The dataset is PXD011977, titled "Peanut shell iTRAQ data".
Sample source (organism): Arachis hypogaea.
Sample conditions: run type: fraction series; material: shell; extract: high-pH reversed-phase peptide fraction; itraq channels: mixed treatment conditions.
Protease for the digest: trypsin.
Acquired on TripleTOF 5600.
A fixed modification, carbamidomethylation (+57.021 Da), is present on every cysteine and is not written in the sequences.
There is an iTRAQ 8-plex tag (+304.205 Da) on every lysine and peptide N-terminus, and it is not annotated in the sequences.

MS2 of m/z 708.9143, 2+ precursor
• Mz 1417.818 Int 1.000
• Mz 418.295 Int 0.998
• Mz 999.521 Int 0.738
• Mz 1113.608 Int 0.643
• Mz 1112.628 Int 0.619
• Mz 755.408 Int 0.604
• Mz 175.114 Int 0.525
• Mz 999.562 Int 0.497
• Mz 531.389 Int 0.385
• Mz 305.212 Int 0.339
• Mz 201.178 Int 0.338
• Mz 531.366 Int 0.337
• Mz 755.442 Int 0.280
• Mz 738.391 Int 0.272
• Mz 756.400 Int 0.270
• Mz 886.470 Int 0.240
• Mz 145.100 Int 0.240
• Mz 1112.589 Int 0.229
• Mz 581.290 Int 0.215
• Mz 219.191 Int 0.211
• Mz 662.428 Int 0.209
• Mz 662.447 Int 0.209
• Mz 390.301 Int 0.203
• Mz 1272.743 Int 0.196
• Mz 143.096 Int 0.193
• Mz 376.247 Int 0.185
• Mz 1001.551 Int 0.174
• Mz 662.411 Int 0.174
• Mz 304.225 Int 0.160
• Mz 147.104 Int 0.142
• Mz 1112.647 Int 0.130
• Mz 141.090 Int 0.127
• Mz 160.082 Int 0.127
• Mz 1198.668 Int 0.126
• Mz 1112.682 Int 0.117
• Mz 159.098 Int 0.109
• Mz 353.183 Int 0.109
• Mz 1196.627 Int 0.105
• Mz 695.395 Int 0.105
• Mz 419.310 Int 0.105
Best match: IIMPPSALDR
Confidence: highly likely, 90%
Runners-up: none
Mods: only the fixed ones | Molecular formula: C56[13C]7H109N16[15N]O17S | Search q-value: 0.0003 | Neutral mass: 1415.814 Da
Explained peaks:
intact tag 305.212
internal PPSA 353.183
a1 390.301
b1 418.295
b2 531.389
b3 662.428
y7-NH3 738.391
y7 755.408
y9 999.521